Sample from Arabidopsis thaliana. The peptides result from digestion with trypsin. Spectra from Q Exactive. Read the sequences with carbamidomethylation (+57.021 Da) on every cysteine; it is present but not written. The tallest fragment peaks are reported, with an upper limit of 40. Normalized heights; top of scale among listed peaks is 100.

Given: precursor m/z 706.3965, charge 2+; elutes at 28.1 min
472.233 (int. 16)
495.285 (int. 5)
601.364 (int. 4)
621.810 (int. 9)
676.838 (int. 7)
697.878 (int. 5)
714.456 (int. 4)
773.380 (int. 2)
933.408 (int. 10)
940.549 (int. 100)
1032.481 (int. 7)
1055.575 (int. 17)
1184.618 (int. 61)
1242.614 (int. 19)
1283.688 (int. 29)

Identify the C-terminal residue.
Arginine, R.

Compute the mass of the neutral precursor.
1410.778 Da [(m/z − 1.00728) × 2].

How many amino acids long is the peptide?
Length: 12 residues.

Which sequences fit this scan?
KVEDPELLEAIR
Conf.: very strong

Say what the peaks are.
y5 at 601.364; y6 at 714.456; y8 at 940.549; y9 at 1055.575; y10 at 1184.618; y11 at 1283.688; p-NH3++ at 697.878

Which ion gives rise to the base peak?
The peak at m/z 940.549 comes from y8, that is, the last 8 residues (PELLEAIR), charge 1+.

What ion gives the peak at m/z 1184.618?
The identity of the m/z 1184.618 peak is y10: the last 10 residues (EDPELLEAIR), charge 1+.

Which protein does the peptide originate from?
ACT domain-containing protein ACR11 (ACR11, Q9FZ47), residues 150 to 161 (other genes whose proteins hold it: 1).